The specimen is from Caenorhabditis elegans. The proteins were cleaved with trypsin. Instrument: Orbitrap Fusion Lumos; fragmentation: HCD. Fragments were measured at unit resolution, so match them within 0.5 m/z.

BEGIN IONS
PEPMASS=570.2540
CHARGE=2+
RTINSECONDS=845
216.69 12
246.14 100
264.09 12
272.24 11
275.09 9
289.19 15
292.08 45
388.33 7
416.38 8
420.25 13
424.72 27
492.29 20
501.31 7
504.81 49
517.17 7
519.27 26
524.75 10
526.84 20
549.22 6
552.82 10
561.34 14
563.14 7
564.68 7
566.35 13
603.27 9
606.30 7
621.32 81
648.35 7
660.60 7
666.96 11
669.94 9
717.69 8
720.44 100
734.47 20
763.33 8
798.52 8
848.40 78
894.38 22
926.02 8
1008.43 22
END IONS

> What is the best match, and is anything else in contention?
{"MC(cam)KVEMDAR": 0.99}

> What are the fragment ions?
y2 246.14
a2 264.09
b2-NH3 275.09
b2 292.08
b3 420.25
y7^2+ 424.72
y4 492.29
b4-H2O 501.31
y8^2+ 504.81
b4 519.27
precursor-H2O^2+ 561.34
y5-H2O 603.27
y5 621.32
b5 648.35
y6 720.44
y7 848.40
b7 894.38
y8 1008.43

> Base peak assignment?
At m/z 246.14 the ion is y2, which denotes the last 2 residues (AR), charge 1+.